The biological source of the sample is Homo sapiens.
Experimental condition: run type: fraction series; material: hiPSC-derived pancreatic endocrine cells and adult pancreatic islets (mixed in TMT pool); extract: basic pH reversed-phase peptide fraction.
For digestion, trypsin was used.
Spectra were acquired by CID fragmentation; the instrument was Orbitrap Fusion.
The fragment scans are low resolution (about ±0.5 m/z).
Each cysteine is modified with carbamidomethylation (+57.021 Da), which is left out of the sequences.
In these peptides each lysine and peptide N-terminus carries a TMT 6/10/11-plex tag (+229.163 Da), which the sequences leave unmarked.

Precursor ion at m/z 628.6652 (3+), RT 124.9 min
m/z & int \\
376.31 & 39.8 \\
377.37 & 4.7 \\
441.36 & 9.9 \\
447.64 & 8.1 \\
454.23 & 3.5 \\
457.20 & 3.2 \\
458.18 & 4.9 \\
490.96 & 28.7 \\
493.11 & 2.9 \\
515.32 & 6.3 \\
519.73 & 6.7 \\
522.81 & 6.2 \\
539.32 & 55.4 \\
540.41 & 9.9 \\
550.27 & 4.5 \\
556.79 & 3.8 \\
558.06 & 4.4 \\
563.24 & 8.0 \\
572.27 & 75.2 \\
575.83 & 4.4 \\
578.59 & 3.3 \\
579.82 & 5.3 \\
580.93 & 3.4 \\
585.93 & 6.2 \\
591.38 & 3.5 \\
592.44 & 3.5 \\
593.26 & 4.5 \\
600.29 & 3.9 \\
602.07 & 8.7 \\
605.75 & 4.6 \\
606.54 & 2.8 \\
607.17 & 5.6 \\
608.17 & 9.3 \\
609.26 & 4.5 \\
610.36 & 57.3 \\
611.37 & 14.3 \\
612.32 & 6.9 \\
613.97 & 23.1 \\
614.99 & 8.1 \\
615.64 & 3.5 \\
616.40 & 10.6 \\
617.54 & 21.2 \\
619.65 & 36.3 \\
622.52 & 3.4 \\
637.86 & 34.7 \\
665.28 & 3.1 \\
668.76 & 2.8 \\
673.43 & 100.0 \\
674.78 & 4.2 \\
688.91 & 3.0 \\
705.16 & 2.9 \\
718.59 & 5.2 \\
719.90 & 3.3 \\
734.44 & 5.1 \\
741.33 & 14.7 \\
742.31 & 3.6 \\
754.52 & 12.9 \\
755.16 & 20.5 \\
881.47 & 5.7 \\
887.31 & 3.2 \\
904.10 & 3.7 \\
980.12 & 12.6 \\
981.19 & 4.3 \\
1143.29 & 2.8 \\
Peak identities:
376.31	y1
377.37	y1 13C
441.36	b6++
490.96	b7++
539.32	y2
540.41	y2 13C
572.27	b8++
575.83	y7++
610.36	y3
611.37	y3 13C
637.86	b9++
673.43	b10++
734.44	b5
741.33	y4
742.31	y4 13C
755.16	b11++
881.47	b6
Putative peptide: GVNSFM(ox)VYMAYK, 99%
Modified residues: oxidation on M6
Chemical formula: C81[13C]8H136N16[15N]2O22S2
Precursor mass error: +0.6 ppm
Matched intensity: 61%
Taxon: Homo sapiens